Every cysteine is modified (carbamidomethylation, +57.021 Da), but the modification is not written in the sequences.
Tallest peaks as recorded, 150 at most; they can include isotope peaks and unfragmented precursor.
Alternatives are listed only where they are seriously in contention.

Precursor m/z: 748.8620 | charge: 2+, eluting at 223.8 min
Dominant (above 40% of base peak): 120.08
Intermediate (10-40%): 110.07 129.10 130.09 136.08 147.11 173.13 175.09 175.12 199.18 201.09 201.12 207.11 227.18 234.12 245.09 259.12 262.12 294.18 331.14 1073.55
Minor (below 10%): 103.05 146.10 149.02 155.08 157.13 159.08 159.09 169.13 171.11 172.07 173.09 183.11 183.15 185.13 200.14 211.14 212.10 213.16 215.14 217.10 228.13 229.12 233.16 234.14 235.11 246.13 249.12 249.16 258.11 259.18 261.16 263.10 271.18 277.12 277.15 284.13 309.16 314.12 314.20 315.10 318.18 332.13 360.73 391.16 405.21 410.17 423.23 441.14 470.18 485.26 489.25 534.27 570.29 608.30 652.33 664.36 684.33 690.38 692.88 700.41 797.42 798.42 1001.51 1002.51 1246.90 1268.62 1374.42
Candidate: NFSFGFLNFEFK 0.99
Elemental formula: C75H97N15O18; Calculated monoisotopic mass: 1495.7136 Da; Precursor error: -2.8 ppm; Intensity explained: 40%; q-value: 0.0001; Species: Schistosoma mansoni; Measured neutral mass: 1495.709 Da; Stretches of unproven order: N1-F2, S3-F4, G5-F6
Fragment ions: imm(F) 120.08, y1-H2O 129.10, y1-NH3 130.09, y1 147.11, a2 234.12, b2-NH3 245.09, b2 262.12, y2-NH3 277.15, y2 294.18, GFL internal 318.18, b3-H2O 331.14, b3-NH3 332.13, NFE internal 391.16, y3-H2O 405.21, y3 423.23, y4 570.29, y5 684.33, y6 797.42, y6+i 798.42, y8 1001.51, y8+i 1002.51

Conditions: The analysed material came from Schistosoma mansoni. Enzyme: trypsin.